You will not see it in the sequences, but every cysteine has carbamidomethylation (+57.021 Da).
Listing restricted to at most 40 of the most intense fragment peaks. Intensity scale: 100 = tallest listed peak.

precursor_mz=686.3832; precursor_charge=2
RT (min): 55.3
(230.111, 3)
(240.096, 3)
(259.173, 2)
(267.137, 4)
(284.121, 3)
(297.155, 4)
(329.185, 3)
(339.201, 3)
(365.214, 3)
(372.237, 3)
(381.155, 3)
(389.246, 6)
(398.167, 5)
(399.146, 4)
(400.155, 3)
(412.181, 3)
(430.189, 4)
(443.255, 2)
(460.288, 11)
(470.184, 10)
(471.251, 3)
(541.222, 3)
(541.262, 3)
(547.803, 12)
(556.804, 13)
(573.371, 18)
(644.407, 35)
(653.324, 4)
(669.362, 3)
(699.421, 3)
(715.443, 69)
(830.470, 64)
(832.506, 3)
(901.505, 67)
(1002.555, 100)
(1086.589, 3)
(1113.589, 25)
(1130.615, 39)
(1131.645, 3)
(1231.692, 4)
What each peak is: QT internal = 230.111, y(3)+ = 389.246, y(4)-NH3+ = 443.255, y(4)+ = 460.288, b(5)+ = 471.251, y(11)-H2O++ = 556.804, y(5)+ = 573.371, y(6)+ = 644.407, y(7)+ = 715.443, y(8)+ = 830.470, y(9)+ = 901.505, y(10)+ = 1002.555, y(11)-NH3+ = 1113.589, y(11)+ = 1130.615
Rank 1: AAVQTADAALATLR [0.99]
PTMs: none; Formula: C58H102N18O20; Precursor mass error: +0.1 ppm; Share of listed intensity explained: 82%; Bond coverage: 9 of 13; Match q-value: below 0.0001; Order taken from the database: A1-V3, T12-R14

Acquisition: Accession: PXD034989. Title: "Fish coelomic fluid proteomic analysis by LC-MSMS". Peptides were generated by digestion with trypsin. What were the spectra measured on? timsTOF Pro.